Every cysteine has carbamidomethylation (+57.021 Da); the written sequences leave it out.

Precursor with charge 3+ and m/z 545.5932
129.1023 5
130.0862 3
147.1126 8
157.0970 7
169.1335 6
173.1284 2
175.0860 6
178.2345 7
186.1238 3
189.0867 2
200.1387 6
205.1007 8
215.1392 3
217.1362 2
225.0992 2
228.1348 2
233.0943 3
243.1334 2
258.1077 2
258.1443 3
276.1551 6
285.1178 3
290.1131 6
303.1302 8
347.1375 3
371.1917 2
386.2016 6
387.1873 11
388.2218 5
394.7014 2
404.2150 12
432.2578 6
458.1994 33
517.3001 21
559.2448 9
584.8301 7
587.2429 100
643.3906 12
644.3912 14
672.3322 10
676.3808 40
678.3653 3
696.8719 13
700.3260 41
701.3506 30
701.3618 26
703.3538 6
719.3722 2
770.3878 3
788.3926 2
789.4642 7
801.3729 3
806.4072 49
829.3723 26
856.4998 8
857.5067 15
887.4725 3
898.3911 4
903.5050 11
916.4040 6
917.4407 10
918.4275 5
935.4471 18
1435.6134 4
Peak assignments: 129.1023 = y1-18; 130.0862 = y1-17; 147.1126 = y1; 215.1392 = int. EL-28; 243.1334 = int. EL; 258.1077 = int. QE; 258.1443 = y2-18; 276.1551 = y2; 285.1178 = b5-18^2; 290.1131 = int. SW[Oxidation]; 371.1917 = int. IQE; 386.2016 = y3-18; 387.1873 = y3-17; 394.7014 = y6-18^2; 404.2150 = y3; 458.1994 = b4; 517.3001 = y4; 559.2448 = a5; 587.2429 = b5; 672.3322 = a6; 700.3260 = b6; 701.3618 = y5-18; 719.3722 = y5; 788.3926 = y6-18; 801.3729 = a7; 806.4072 = y6; 829.3723 = b7; 898.3911 = b8-18; 916.4040 = b8; 917.4407 = y7-18; 918.4275 = y7-17; 935.4471 = y7
Sequence: RDADELESW[Oxidation]IQEK (90%)
Modifications: oxidation on W9
Formula: C69H107N19O27
Theoretical neutral mass: 1633.7584 Da
Bonds covered: 9 of 12
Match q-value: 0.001

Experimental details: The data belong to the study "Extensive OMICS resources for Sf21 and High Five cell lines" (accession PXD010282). The study's record names Spodoptera frugiperda and Trichoplusia ni. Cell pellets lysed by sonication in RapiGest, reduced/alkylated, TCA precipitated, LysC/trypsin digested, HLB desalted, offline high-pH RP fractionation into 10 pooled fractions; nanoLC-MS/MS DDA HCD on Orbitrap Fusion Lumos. Sample details: strain: High Five; material: cells; extract: tryptic peptides, high pH reversed-phase prefractionated; method: MaxQuant Andromeda peak list, HCD FTMS. Protease: trypsin. Where isotope peaks gave a fragment's charge, it was converted to its singly charged m/z.